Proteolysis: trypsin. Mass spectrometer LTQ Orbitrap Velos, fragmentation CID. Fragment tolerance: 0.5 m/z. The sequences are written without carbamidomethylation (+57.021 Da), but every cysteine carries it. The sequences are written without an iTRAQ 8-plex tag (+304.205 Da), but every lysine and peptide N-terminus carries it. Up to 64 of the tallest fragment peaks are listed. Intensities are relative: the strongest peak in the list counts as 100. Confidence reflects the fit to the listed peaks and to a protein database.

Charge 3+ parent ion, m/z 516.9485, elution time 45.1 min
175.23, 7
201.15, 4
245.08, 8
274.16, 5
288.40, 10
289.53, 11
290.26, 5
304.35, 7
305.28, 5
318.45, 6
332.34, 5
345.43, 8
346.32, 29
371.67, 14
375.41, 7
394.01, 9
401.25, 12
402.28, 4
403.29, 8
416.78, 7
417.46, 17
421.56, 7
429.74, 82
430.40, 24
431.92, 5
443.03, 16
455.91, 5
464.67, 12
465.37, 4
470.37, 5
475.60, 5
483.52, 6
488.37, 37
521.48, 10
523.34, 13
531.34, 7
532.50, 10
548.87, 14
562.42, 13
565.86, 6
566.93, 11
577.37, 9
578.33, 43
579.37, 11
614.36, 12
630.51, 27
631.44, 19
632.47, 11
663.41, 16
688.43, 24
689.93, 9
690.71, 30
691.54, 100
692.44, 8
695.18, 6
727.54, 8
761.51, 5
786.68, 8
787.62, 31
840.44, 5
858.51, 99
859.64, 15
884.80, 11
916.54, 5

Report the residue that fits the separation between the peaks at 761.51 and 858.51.
Peak-to-peak difference 97.00; matches proline (P), residue mass 97.05.

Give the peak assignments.
175.23 (y1 +R); 417.46 (y3 +EL); 761.51 (y7); 858.51 (y8 +P); 429.74 (y8^2); 465.37 (b1 +C); 578.33 (b2 +L); 691.54 (b3 +L); 523.34 (b7^2); 566.93 (b8^2 +S); 288.40 (y2 or y5^2); 579.37 (b2 13C); 692.44 (b3 13C); 859.64 (y8 13C)

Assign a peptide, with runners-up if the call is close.
CLLPEGASELR [firm]

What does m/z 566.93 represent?
The peak at m/z 566.93 is assigned to b8^2, which represents the first 8 residues (CLLPEGAS), charge 2+.

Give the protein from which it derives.
Aminopeptidase B (Rnpep, O09175, Rattus norvegicus), residues 69 to 79.

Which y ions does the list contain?
y1, y3, y7 and y8.

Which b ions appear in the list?
b1, b2, b3, b7 and b8.